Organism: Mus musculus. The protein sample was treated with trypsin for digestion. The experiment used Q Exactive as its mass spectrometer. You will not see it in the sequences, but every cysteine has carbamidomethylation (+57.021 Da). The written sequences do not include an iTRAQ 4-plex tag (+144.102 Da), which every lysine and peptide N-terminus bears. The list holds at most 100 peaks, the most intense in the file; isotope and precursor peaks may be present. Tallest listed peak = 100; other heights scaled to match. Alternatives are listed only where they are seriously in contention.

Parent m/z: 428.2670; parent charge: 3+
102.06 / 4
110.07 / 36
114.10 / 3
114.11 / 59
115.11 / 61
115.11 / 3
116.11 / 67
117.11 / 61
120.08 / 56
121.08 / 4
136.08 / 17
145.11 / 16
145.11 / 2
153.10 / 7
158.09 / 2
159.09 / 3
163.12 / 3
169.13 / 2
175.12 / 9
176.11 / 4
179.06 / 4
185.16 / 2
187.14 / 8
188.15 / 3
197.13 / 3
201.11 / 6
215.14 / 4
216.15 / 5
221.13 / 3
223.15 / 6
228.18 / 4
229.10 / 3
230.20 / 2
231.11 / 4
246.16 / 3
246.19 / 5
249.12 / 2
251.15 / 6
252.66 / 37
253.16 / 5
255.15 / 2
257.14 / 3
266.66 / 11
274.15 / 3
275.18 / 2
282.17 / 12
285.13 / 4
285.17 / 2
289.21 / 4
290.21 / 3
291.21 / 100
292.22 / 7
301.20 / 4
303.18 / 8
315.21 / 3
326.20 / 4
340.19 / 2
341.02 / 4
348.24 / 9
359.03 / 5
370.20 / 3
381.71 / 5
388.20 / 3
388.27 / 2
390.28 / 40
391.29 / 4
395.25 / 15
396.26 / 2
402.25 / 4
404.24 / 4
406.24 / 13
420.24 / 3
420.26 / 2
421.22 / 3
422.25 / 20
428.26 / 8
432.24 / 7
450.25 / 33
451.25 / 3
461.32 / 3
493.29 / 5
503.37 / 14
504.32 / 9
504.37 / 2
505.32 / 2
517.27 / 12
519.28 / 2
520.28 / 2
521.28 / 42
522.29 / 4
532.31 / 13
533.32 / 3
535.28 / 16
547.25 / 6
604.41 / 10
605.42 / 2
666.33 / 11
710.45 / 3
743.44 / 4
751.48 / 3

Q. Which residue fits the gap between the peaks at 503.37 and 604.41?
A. gap=101.04; residue=threonine (T); residue mass=101.05

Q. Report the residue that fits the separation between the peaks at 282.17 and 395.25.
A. The peaks are 113.08 apart, matching leucine or isoleucine (L/I) with residue mass 113.08.

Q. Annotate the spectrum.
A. 291.21 (y1), 390.28 (y2), 503.37 (y3), 604.41 (y4), 751.48 (y5), 282.17 (b1), 395.25 (b2), 532.31 (b3), 266.66 (b3²⁺), 340.19 (b4²⁺), 381.71 (b5-H2O²⁺), 504.32 (a3), 187.14 (internal-TL-CO), 197.13 (internal-TL-H2O), 215.14 (internal-TL), 221.13 (internal-FT-CO), 223.15 (internal-LH-CO), 231.11 (internal-FT-H2O), 249.12 (internal-FT), 251.15 (internal-LH), 257.14 (internal-HF-CO), 285.13 (internal-HF), 110.07 (imm H), 120.08 (imm F), 145.11 (intact tag), 114.11 (reporter ion), 115.11 (reporter ion), 115.11 (reporter ion), 116.11 (reporter ion), 117.11 (reporter ion), 121.08 (imm F M+1), 292.22 (y1 M+1), 391.29 (y2 M+1), 396.26 (b2 M+1), 504.37 (y3 M+1), 505.32 (a3 M+1), 533.32 (b3 M+1), 605.42 (y4 M+1)

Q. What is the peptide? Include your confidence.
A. HLHFTLVK (very strong)

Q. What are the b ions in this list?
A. b1, b2, b3 and b4.